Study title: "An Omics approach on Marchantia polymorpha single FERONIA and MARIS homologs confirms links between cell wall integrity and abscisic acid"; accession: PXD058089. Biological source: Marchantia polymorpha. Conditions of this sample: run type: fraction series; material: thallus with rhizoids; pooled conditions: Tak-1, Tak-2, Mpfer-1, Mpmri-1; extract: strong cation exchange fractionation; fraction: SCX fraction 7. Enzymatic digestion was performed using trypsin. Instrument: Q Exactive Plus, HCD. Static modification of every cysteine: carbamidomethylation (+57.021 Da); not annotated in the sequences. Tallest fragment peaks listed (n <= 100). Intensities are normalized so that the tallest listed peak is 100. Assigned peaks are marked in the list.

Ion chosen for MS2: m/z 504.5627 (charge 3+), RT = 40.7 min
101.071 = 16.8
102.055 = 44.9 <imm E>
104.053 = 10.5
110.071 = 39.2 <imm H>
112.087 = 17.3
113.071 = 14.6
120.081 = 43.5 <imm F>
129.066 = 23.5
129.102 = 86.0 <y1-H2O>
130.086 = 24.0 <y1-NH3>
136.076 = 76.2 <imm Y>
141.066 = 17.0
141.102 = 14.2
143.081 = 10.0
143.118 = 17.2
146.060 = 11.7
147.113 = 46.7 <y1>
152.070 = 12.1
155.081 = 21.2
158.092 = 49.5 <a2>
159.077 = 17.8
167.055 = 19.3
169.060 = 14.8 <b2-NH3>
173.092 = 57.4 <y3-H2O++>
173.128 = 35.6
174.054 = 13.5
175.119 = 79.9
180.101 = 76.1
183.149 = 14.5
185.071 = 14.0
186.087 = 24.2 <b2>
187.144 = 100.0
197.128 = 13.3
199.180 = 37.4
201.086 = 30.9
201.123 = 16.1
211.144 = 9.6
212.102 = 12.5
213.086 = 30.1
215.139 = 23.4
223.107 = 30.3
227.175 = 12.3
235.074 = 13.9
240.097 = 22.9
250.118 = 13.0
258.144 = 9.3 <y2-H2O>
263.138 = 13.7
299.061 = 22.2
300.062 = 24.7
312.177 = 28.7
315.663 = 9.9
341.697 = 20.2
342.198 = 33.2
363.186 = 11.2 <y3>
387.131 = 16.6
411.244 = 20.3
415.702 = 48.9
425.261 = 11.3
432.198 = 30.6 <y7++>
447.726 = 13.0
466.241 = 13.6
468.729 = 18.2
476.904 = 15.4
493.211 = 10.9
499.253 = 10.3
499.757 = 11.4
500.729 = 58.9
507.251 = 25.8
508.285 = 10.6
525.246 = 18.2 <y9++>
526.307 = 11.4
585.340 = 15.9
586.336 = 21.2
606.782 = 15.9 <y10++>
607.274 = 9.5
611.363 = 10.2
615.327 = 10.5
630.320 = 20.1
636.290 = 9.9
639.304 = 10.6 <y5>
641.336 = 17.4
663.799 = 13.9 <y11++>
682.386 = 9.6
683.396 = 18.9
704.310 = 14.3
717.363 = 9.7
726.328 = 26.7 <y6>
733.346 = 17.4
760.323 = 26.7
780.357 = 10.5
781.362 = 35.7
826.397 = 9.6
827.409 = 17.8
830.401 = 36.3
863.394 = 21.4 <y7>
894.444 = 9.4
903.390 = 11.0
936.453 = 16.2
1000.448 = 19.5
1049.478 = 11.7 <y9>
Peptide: NANYSVHSFESEK
How sure: 0.99
Runners-up: none close
Mods: none
Chemical formula: C65H94N18O24
Backbone bonds with an ion: 8 of 12
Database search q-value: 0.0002
Precursor neutral mass: 1510.666 Da
Order taken from the database: N1-A2, S5-V6, F9-E10, S11-E12